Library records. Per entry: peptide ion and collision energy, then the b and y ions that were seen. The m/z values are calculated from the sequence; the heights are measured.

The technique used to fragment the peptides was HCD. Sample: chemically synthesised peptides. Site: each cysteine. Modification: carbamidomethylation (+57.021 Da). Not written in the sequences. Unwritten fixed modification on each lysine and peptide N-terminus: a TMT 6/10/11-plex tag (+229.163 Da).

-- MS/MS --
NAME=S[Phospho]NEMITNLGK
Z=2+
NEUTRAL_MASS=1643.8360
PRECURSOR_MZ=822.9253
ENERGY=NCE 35
m/z|RelativeIntensity|Ion
433.297|100|y2
761.472|92|y5
376.276|91|y1
546.381|52|y3
660.424|49|y4
874.556|39|y6
397.169|29|b1
640.254|29|b3
1005.596|25|y7
1248.682|21|y9
771.295|20|b4
884.379|12|b5
1134.639|12|y8

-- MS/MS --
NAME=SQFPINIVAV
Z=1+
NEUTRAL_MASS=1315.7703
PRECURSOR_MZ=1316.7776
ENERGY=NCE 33
m/z|RelativeIntensity|Ion
592.329|100|b3
916.509|74|b6
445.261|54|b2
1029.593|49|b7
802.466|29|b5
1128.661|29|b8
689.382|14|b4
1199.699|13|b9
317.202|11|b1
725.456|3|y7
872.524|2|y8

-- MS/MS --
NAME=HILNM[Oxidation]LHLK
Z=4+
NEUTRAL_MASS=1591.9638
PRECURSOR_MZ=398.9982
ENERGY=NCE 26
m/z|RelativeIntensity|Ion
367.229|100|b1
500.794|57|y6 2+
480.313|44|b2
489.360|44|y2
557.336|43|y7 2+
376.276|36|y1
626.419|19|y3
427.741|15|b5 2+
184.118|13|b1 2+
313.713|13|y3 2+
354.224|13|b4 2+
240.660|9|b2 2+
443.773|7|y5 2+
297.202|6|b3 2+
368.878|6|b7 3+
370.255|6|y4 2+
613.878|5|y8 2+
739.503|4|y4
484.283|3|b6 2+
552.813|3|b7 2+
593.397|3|b3
245.184|2|y2 2+
409.588|2|y8 3+
707.440|2|b4
967.560|2|b6
371.893|1|y7 3+
854.476|1|b5

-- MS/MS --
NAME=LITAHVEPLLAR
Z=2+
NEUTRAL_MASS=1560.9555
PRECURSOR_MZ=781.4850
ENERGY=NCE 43
m/z|RelativeIntensity|Ion
343.254|100|b1
569.377|83|y5
628.423|64|b4
175.119|62|y1
456.338|38|b2
557.386|36|b3
765.482|34|b5
1005.584|19|y9
1219.716|16|y11
432.779|15|b6 2+
545.827|13|b8 2+
698.420|13|y6
934.547|13|y8
497.300|11|b7 2+
797.488|11|y7
1106.632|11|y10
246.156|9|y2
993.593|9|b7

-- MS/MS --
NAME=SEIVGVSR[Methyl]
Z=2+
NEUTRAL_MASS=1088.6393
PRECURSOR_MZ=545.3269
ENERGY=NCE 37
m/z|RelativeIntensity|Ion
189.135|100|y1
715.419|88|b5
446.245|67|b2
559.329|64|b3
814.487|47|b6
531.325|43|y5
658.397|40|b4
644.409|36|y6
317.202|25|b1
432.257|23|y4
901.519|23|b7
773.452|20|y7
276.167|7|y2
375.235|3|y3